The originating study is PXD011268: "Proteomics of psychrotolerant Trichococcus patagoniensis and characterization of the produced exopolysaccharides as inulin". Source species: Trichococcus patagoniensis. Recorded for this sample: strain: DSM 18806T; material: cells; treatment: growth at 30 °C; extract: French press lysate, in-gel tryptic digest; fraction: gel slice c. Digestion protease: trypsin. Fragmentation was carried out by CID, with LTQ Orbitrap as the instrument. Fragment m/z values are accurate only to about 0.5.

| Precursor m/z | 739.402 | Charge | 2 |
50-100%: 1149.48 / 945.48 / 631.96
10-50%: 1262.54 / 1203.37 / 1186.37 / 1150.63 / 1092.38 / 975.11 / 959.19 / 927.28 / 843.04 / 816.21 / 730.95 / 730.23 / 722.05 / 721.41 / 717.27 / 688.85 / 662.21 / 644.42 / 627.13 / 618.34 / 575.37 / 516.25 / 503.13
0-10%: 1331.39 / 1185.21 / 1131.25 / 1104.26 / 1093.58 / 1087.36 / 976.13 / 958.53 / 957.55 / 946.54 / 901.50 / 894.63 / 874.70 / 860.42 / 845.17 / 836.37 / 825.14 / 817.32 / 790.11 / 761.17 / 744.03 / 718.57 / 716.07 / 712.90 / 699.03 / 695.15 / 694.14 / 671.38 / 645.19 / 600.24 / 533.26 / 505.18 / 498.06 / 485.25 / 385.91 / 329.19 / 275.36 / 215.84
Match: TNLGFEVVDEVKK (99%)
Modified residues: none | Elemental formula: C66H108N16O22 | Monoisotopic mass: 1476.7824 Da | Matched intensity: 74% | Bond coverage: 12 of 12 | Species: Trichococcus patagoniensis | Measured neutral mass: 1476.789 Da
Interpreted peaks:
* 215.84 = b2
* 329.19 = b3
* 385.91 = b4
* 485.25 = y4-H2O
* 503.13 = y4
* 505.18 = a5
* 516.25 = b5-NH3
* 533.26 = b5
* 575.37 = y10 2+
* 600.24 = y5-H2O
* 618.34 = y5
* 631.96 = y11 2+
* 662.21 = b6
* 688.85 = y12 2+
* 717.27 = y6
* 730.23 = p-H2O 2+
* 761.17 = b7
* 816.21 = y7
* 817.32 = y7 iso1
* 860.42 = b8
* 927.28 = y8-H2O
* 945.48 = y8
* 946.54 = y8 iso1
* 975.11 = b9
* 976.13 = b9 iso1
* 1087.36 = b10-NH3
* 1092.38 = y9
* 1093.58 = y9 iso1
* 1104.26 = b10
* 1149.48 = y10
* 1150.63 = y10 iso1
* 1186.37 = b11-NH3
* 1203.37 = b11
* 1262.54 = y11
* 1331.39 = b12